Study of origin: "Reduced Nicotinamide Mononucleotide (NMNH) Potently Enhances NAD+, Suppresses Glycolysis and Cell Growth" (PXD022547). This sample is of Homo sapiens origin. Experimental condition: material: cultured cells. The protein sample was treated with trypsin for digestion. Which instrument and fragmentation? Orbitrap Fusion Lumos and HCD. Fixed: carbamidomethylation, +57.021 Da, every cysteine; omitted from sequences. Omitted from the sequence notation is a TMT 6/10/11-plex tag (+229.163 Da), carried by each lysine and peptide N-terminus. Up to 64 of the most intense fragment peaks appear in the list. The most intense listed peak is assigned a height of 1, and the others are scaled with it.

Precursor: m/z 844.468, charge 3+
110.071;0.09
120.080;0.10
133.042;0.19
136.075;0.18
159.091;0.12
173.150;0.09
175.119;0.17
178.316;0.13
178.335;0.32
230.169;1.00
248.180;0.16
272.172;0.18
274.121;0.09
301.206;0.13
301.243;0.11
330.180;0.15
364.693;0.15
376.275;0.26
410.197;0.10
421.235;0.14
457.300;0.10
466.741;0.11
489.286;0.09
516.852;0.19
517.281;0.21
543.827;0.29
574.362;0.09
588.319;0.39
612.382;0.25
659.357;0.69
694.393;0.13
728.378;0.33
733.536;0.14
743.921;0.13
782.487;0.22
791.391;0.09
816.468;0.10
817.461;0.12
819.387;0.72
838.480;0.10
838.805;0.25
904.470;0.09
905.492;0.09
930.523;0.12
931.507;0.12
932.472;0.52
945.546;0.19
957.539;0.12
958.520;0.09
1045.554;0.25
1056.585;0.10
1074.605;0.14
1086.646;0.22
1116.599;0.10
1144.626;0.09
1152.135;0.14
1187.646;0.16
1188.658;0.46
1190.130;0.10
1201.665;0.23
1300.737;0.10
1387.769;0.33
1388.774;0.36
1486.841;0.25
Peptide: ASEAACLIVSVDETIKNPR
Posterior probability: 99%
Monoisotopic mass: 2530.3831 Da
Cleavages seen: 13 of 18
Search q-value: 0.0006
Protein's organism: Homo sapiens
Measured neutral mass: 2530.382 Da
Termini: one end was not made by the enzyme
Fragment assignments: 175.119 is y1; 272.172 is y2; 1086.646 is y7; 543.827 is y7(2+); 1201.665 is y8; 1300.737 is y9; 1387.769 is y10; 694.393 is y10(2+); 1486.841 is y11; 743.921 is y11(2+); 301.206 is b1; 517.281 is b3; 588.319 is b4; 659.357 is b5; 819.387 is b6; 932.472 is b7; 1045.554 is b8; 1144.626 is b9; 489.286 is a3; 791.391 is a6; 904.470 is a7; 274.121 is CL internal; 133.042 is Imm-C(cam); 230.169 is intact tag; 1388.774 is y10 isotope